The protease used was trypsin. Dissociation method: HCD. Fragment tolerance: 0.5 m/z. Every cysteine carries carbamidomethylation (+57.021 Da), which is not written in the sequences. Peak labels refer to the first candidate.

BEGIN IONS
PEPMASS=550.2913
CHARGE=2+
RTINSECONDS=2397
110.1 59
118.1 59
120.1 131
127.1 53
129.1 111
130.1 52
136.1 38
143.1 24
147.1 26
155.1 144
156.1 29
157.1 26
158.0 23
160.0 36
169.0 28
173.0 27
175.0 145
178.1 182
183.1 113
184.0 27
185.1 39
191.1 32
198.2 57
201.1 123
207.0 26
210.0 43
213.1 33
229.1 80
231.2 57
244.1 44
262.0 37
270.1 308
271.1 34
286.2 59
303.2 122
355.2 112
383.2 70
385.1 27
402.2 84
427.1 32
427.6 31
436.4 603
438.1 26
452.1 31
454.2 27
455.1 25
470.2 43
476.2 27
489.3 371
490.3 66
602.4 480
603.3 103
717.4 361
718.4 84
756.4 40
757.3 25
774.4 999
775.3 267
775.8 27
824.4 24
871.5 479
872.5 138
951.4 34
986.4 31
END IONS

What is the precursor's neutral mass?
A neutral mass of 1098.568 Da follows from (m/z − 1.00728) × 2.

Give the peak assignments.
y1 +R 175.0, y2 +Q 303.2, y3 +V 402.2, y4 +S 489.3, y5 +L 602.4, y6 +D 717.4, y7 +G 774.4, y8 +P 871.5, y8 2+ 436.4, y9 +D 986.4, b2 +LD 229.1, b4 +PG 383.2, y2-NH3 286.2, y3-NH3 385.1, y7-H2O 756.4, a2 201.1, a4 355.2, a5 470.2, y4 M+1 490.3, y5 M+1 603.3, y6 M+1 718.4, y7 M+1 775.3, y8 M+1 872.5

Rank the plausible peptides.
LDPGDLSVQR (confident)